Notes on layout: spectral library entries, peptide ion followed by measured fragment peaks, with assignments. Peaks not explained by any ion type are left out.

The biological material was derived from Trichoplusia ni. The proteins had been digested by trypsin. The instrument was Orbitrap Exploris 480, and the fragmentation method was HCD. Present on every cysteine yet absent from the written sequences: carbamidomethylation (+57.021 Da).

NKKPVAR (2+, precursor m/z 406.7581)
169.135 = 2 int(PV-CO)
175.120 = 12 y1
197.129 = 2 int(PV)
221.644 = 2 y4^2
225.136 = 5 b2-H2O
226.120 = 17 b2-NH3
243.146 = 7 b2
246.157 = 2 y2
257.199 = 4 int(KK)
285.692 = 3 y5^2
341.228 = 2 y6-NH3^2
349.739 = 4 y6^2
353.232 = 2 b3-H2O
354.216 = 5 b3-NH3
398.249 = 10 precursor-NH3^2
424.270 = 2 y4-H2O
425.254 = 6 y4-NH3
442.280 = 100 y4
553.351 = 2 y5-NH3
570.376 = 47 y5
Certainty: 99%

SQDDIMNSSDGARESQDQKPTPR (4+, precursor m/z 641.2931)
188.104 = 7 a2
199.073 = 8 b2-NH3
201.124 = 18 int(DI-CO)
216.099 = 63 b2
229.120 = 7 int(DI)
231.062 = 14 int(DD)
246.092 = 9 int(MN)
314.099 = 9 b3-NH3
331.126 = 15 b3
344.147 = 26 int(DDI)
354.715 = 8 y6-H2O^2
429.128 = 9 b4-NH3
446.152 = 18 b4
470.275 = 63 y4
490.589 = 9 y13^3
586.954 = 12 y16^3
624.969 = 24 y17^3
668.649 = 32 y18^3
726.430 = 20 y6
735.381 = 35 y13^2
792.897 = 14 y14^2
836.410 = 34 y15^2
879.926 = 65 y16^2
927.948 = 8 y17-H2O^2
928.440 = 25 y17-NH3^2
936.948 = 100 y17^2
993.956 = 19 y18-NH3^2
1002.468 = 73 y18^2
Certainty: 99%

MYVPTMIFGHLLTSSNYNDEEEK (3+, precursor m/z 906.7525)
136.077 = 9 immonium Y
171.114 = 4 int(PT-CO)
181.098 = 4 int(PT-H2O)
199.109 = 7 int(PT)
258.146 = 5 y2-H2O
267.118 = 100 a2
276.157 = 6 y2
295.113 = 74 b2
312.140 = 6 int(PTM-H2O)
330.150 = 10 int(PTM)
394.182 = 11 b3
405.201 = 4 y3
443.235 = 6 int(PTMI)
534.243 = 7 y4
649.271 = 5 y5
763.314 = 7 y6
926.380 = 6 y7
1040.419 = 5 y8
1114.518 = 5 y19^2
1127.456 = 6 y9
1154.041 = 4 y20-H2O^2
1154.541 = 6 y20-NH3^2
1163.046 = 25 y20^2
1214.487 = 12 y10
1315.536 = 16 y11
1428.621 = 15 y12
1541.705 = 8 y13
1678.768 = 4 y14
1735.789 = 6 y15
1882.850 = 5 y16
Certainty: 99%

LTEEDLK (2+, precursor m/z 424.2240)
129.103 = 28 y1-H2O
130.087 = 15 y1-NH3
147.114 = 34 y1
187.145 = 38 a2
197.130 = 9 b2-H2O
203.104 = 9 int(TE-CO)
213.088 = 5 int(TE-H2O)
215.140 = 16 b2
231.099 = 19 int(TE)
242.188 = 7 y2-H2O
245.078 = 7 int(ED)
260.199 = 60 y2
356.111 = 16 int(EED-H2O)
360.143 = 5 int(TEE)
374.122 = 15 int(EED)
375.226 = 17 y3
475.169 = 22 int(TEED)
486.259 = 7 y4-H2O
504.270 = 20 y4
560.260 = 6 a5
570.245 = 6 b5-H2O
588.254 = 3 b5
615.302 = 14 y5-H2O
633.313 = 51 y5
716.352 = 8 y6-H2O
734.362 = 100 y6
Certainty: 99%

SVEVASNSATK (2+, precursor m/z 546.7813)
129.103 = 8 y1-H2O
143.119 = 5 int(VA-CO)
147.114 = 4 y1
159.114 = 100 a2
171.114 = 4 int(VA)
187.109 = 45 b2
201.125 = 10 int(VE-CO)
211.110 = 4 int(VE-H2O)
229.120 = 8 int(VE)
248.161 = 4 y2
316.152 = 25 b3
319.199 = 4 y3
406.233 = 6 y4
520.277 = 6 y5
607.310 = 27 y6
660.333 = 4 y7-H2O
678.346 = 48 y7
777.415 = 25 y8
888.450 = 10 y9-H2O
906.458 = 39 y9
Certainty: 99%